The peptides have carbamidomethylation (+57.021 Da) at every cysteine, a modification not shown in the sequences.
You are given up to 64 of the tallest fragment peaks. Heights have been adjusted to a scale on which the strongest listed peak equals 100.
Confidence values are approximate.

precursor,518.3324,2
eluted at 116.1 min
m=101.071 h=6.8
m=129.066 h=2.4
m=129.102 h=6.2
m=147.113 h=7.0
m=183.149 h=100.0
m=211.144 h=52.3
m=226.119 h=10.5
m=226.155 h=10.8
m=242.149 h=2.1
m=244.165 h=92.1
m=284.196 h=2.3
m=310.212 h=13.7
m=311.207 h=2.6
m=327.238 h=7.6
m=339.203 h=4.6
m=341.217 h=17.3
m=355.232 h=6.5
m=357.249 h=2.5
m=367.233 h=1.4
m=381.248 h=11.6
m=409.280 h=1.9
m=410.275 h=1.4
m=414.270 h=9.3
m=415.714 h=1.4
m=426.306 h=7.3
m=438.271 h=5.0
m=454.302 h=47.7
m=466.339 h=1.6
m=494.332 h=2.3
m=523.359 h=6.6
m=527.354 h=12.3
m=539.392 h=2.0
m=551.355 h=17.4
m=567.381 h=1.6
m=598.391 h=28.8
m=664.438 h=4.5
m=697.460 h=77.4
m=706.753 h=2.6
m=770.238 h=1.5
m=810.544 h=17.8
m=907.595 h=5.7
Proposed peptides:
  GAPIVAIGIPK [99%]
Modifications: none
Monoisotopic mass: 1034.6488 Da
Error: +1.4 ppm
From protein: Cytochrome D ubiquinol oxidase subunit I (NAMH_0093, B9L7C2)
Residues: 269-279
Interpreted peaks:
101.071	a2
129.066	b2
129.102	y1-H2O
147.113	y1
183.149	PI-CO internal
211.144	PI internal
226.119	b3
226.155	y2-H2O
242.149	AIG internal
244.165	y2
284.196	IVA internal
310.212	PIV internal
311.207	a4
339.203	b4
341.217	VAIG internal
355.232	AIGI internal
357.249	y3
381.248	APIV internal
410.275	a5
414.270	y4
438.271	b5
454.302	y9++
494.332	PIVAI internal
527.354	y5
551.355	PIVAIG internal
598.391	y6
697.460	y7
810.544	y8
907.595	y9

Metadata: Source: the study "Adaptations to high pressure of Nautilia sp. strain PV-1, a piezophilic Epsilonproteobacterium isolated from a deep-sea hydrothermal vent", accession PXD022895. This one is from Nautilia sp. PV-1. Sample conditions: strain: PV-1; material: cells; genome: NZ_CP026530. The proteins were cleaved with trypsin. Instrument used: Q Exactive HF.